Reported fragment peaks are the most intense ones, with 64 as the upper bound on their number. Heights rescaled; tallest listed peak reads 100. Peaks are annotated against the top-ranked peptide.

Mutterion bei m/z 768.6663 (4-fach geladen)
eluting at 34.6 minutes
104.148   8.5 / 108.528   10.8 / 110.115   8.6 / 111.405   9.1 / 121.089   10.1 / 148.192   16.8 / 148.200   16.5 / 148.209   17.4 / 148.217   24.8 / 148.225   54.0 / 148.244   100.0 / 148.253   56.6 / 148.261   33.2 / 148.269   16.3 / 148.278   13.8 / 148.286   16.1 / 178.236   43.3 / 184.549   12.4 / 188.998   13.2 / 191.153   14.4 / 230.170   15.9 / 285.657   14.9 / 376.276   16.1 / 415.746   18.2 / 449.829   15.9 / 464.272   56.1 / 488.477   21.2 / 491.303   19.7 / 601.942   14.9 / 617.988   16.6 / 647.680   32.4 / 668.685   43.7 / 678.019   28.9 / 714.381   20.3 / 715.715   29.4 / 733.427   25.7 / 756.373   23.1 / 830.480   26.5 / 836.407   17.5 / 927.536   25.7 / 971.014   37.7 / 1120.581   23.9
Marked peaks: 376.276 y_1 | 491.303 y_2 | 733.427 y_4 | 830.480 y_5 | 415.746 y_5^2 | 927.536 y_6 | 464.272 y_6^2 | 756.373 b_4 | 678.019 b_13^3 | 715.715 b_14^3 | 714.381 b_8-NH3^2 | 230.170 tag ion
Peptide candidates:
- [+229.1629]-DHHHPHK[+229.1629]PQELGC[+57.0215]LPPLEDK[+229.1629] [0.90]
PTMs: a TMT 6/10/11-plex tag on the N-terminus, a TMT 6/10/11-plex tag on K7, carbamidomethylation on C13 and a TMT 6/10/11-plex tag on K20
Chemical formula: C128[13C]12H218N35[15N]3O37S
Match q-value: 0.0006
From protein: Histidine-rich glycoprotein (HRG, A0ABI7ZG80)
Protein positions: 302-321
Observed mass: 3070.636 Da
Order not fixed by the main ion series: D1-H4, P5-C13, L17-E18

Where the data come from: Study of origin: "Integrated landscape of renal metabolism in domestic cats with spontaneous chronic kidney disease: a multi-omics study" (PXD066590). The sample was taken from Felis catus. Experimental condition: material: kidney medulla. Digestion was done with trypsin. Measurements were performed with Orbitrap Fusion Lumos as the instrument.